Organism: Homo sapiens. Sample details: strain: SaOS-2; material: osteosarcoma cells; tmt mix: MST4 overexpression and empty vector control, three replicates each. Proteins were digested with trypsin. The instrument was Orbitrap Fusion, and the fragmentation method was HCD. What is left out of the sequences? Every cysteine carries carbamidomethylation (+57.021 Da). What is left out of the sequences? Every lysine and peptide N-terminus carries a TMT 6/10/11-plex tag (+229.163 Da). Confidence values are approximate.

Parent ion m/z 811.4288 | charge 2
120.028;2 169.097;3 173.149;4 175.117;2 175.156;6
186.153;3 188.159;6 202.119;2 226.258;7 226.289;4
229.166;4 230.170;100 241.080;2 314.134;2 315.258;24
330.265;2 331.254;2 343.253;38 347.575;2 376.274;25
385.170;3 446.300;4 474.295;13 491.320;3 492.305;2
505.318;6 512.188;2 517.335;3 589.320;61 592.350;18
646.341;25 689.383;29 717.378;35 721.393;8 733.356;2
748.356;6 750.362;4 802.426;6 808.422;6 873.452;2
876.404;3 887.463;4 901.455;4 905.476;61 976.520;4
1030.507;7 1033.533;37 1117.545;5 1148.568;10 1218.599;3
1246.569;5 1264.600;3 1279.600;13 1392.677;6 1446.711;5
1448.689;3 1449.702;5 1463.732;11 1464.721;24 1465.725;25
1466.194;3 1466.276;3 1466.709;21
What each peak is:
| m/z | ion |
|---|---|
| 169.097 | internal AP |
| 230.170 | tag ion |
| 314.134 | internal PSE |
| 315.258 | a1 |
| 343.253 | b1 |
| 376.274 | y1 |
| 385.170 | internal APSE |
| 446.300 | a2 |
| 474.295 | b2 |
| 505.318 | y2 |
| 589.320 | b3 |
| 592.350 | y3 |
| 646.341 | b4 |
| 689.383 | a5 |
| 717.378 | b5 |
| 721.393 | y4 |
| 802.426 | p-H2O++ |
| 808.422 | y5 |
| 887.463 | y6-H2O |
| 901.455 | b7 |
| 905.476 | y6 |
| 976.520 | y7 |
| 1030.507 | b8 |
| 1033.533 | y8 |
| 1117.545 | b9 |
| 1148.568 | y9 |
| 1246.569 | b10 |
| 1279.600 | y10 |
Best candidate: LMDGAPSESEK
Assignment confidence: high
Not ruled out: n/a
Modifications: only the fixed ones
Calculated mass: 1620.8435 Da
Bonds covered: 10 of 10
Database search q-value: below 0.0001
Protein: Histone-lysine N-methyltransferase SMYD3 (SMYD3, Q9H7B4)
Protein positions: 112-122
Order not fixed by the main ion series: none